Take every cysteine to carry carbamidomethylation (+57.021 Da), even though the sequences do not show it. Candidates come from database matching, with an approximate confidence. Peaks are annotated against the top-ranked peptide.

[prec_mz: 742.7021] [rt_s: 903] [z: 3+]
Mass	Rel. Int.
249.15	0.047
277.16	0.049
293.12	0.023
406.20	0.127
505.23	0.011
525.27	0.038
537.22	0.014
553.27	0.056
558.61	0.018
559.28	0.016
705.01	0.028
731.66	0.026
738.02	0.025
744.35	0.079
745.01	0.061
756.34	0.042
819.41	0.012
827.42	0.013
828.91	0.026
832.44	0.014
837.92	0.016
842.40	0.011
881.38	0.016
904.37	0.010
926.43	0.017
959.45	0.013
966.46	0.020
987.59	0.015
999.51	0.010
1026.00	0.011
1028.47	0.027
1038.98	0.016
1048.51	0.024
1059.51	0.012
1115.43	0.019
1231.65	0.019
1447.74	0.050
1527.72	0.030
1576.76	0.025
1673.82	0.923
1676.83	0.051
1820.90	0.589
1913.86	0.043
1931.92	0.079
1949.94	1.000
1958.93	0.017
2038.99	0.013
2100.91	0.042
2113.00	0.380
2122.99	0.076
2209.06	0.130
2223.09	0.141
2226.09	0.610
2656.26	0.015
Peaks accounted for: 987.59 = y(8)+; 1231.65 = y(10)+ +DE; 1447.74 = y(12)+ +TD; 1576.76 = y(13)+ +E; 1673.82 = y(14)+ +P; 1820.90 = y(15)+ +F; 1949.94 = y(16)+ +E; 2113.00 = y(17)+ +Y; 705.01 = y(17)+++; 277.16 = b(2)+ +IY; 406.20 = b(3)+ +E; 553.27 = b(4)+ +F; 828.91 = y(14)-NH3++; 1931.92 = y(16)-H2O+; 966.46 = y(16)-H2O++; 525.27 = a(4)+; 2226.09 = parent+; 293.12 = internal-YE
Top candidate: IYEFPETDDEEENKLVKK, 0.90
Modifications: none
Elemental formula: C99H152N22O36
Calculated monoisotopic mass: 2225.0740 Da
Precursor error: +4.7 ppm
Intensity explained: 78%
Backbone bonds with an ion: 8 of 17
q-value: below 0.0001
Protein match: Septin-7 (Septin7, O55131)
Residues: 221-238

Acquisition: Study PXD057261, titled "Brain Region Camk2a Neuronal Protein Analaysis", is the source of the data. Sample source (organism): Mus musculus. Recorded for this sample: extract: BONCAT-labelled protein enrichment (DBCO beads). Protease used: trypsin. Spectra were acquired on timsTOF Pro.